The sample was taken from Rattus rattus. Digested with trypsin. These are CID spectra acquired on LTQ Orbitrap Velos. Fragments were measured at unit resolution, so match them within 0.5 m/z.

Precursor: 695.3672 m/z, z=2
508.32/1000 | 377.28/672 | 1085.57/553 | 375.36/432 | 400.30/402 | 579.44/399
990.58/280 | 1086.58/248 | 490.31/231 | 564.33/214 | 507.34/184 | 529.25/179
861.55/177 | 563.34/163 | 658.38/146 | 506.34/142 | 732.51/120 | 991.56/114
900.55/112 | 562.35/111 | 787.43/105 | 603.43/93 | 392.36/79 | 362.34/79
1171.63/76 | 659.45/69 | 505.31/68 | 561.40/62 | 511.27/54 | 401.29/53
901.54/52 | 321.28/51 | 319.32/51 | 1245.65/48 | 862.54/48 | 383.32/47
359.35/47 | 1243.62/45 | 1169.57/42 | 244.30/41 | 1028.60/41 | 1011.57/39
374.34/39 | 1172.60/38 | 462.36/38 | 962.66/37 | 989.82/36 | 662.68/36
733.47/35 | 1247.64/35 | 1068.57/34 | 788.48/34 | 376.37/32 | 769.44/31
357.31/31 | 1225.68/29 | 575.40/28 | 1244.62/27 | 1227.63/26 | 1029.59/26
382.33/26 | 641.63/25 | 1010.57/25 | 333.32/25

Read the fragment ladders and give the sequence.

The precursor at m/z 695.3672 with charge 2+ has a neutral mass of 1388.720 Da.

y ladder from the C-terminus, baseline water + proton = 19.018:
y? 400.30: +381.28 = an unread stretch
y? 529.25: +128.95 = E
y? 658.38: +129.13 = E
y? 787.43: +129.05 = E
y? 900.55: +113.12 = L/I
y? 1028.60: +128.05 = Q
Delta mass, final y ion to intact peptide (MH+): 361.13 = G with the terminal +304.21

b series | from N-terminus | start H+ (1.007):
b1 362.34: +361.33 = G with the terminal +304.21
b2 490.31: +127.97 = Q
b3 603.43: +113.12 = L/I
b4 732.51: +129.08 = E
b5 861.55: +129.04 = E
b6 990.58: +129.03 = E
Beyond the last b ion, up to the whole peptide (MH+, less water): 381.14 = an unread stretch

That gives [iTRAQ8plex]-GQLEEE[381.28]; these steps do not settle the rest. Mass does not tell L from I, so L stands for either.

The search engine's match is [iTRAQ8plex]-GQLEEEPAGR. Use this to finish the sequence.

381.28 Da is PAGR, whose residues add up to 381.212.
Its calculated mass is 1388.720 Da, and the precursor gives 1388.720.

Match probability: 99%
Assignments:
  400.30 y4
  990.58 b6
  490.31 b2
  529.25 y5
  861.55 b5
  658.38 y6
  732.51 b4
  991.56 b6+i
  900.55 y8
  787.43 y7
  603.43 b3
  362.34 b1
  659.45 y6+i
  511.27 y5-H2O
  401.29 y4+i
  901.54 y8+i
  862.54 b5+i
  383.32 y4-NH3
  1028.60 y9
  1011.57 y9-NH3
  462.36 a2
  733.47 b4+i
  788.48 y7+i
  769.44 y7-H2O
  575.40 a3
  1029.59 y9+i
  382.33 y4-H2O
  1010.57 y9-H2O